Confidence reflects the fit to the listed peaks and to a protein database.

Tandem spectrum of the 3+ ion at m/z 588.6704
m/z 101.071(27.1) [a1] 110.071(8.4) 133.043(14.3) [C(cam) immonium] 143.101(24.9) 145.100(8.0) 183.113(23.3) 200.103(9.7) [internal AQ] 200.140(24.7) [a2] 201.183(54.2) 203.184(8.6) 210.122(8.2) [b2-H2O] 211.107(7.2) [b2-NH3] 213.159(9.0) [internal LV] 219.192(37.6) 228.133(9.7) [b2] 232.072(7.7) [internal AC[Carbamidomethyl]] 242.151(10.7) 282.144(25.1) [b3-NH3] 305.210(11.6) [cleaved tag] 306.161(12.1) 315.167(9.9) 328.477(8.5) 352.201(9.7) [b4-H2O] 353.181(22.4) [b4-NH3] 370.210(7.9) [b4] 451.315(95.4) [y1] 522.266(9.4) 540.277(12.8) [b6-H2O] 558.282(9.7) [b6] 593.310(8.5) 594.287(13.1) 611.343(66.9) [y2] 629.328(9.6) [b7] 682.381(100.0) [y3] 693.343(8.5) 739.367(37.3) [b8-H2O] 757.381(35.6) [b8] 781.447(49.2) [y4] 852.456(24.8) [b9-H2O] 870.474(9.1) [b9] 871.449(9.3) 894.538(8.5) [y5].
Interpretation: QVAASTAQLLVAC[Carbamidomethyl]K[iTRAQ8plex] (prob. 0.99)
Molecular formula: C69[13C]7H134N21[15N]O23S
Calculated mass: 1762.9918 Da
Precursor error: -1.4 ppm
Explained intensity: 72%
Precursor neutral mass: 1762.989 Da

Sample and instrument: Enzymatic digestion was performed using trypsin. The mass spectrometer was Q Exactive.